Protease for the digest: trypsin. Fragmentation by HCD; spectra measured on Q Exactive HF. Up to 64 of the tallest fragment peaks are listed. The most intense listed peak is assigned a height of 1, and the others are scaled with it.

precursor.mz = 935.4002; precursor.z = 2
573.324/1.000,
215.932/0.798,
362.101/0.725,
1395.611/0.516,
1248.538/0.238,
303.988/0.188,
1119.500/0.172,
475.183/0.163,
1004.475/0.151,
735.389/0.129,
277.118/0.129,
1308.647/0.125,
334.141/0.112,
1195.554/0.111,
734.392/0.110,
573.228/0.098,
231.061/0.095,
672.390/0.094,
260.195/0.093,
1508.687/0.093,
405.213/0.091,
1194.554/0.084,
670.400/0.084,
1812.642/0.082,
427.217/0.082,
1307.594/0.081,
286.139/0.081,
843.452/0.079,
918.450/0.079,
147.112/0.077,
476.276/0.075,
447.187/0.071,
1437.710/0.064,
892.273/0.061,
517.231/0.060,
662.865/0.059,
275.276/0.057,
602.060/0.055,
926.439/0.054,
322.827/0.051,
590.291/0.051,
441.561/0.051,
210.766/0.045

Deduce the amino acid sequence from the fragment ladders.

The 2+ precursor ion, m/z 935.4002, has neutral mass 1868.786 Da.

y ladder (C-terminus first), start = water + proton (19.018):
y1 147.112: +128.094 = K
y2 260.195: +113.083 = L/I
y4 476.276: +216.081 = a gap that may be D + T, or E + S (this step gives no order)
y5 573.324: +97.048 = P
y6 672.390: +99.066 = V
y(n) 1004.475: +332.085 = a gap (residues unknown)
y(n) 1119.500: +115.025 = D
y(n) 1248.538: +129.038 = E
y(n) 1395.611: +147.073 = F
y(n) 1508.687: +113.076 = L/I
From the last y ion to the whole peptide (MH+): 361.11 = a gap (residues unknown)

In the b series, reading runs from the N-terminus and begins at a proton (1.007):
b2 231.061: +230.054 = tentatively D + D
b3 362.101: +131.040 = M
b4 475.183: +113.082 = L/I

These singly charged ions give only part of the sequence: [230.054 Da]MLFED[332.085 Da]VP[216.081 Da]LK. L = Leu or Ile.

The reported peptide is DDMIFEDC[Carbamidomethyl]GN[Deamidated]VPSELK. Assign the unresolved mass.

DD accounts for the 230.054 gap (calc. 230.054).
C[Carbamidomethyl]GN[Deamidated] accounts for the 332.085 gap (calc. 332.079).
SE accounts for the 216.081 gap (calc. 216.075).
The peptide's calculated mass is 1868.781 Da.

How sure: very likely, 95%
Ion assignments: 147.112 y1, 260.195 y2, 476.276 y4, 573.324 y5, 672.390 y6, 1004.475 y9, 1119.500 y10, 1248.538 y11, 1395.611 y12, 1508.687 y13, 231.061 b2, 362.101 b3, 475.183 b4, 447.187 a4, 277.118 int. FE, 427.217 int. PSEL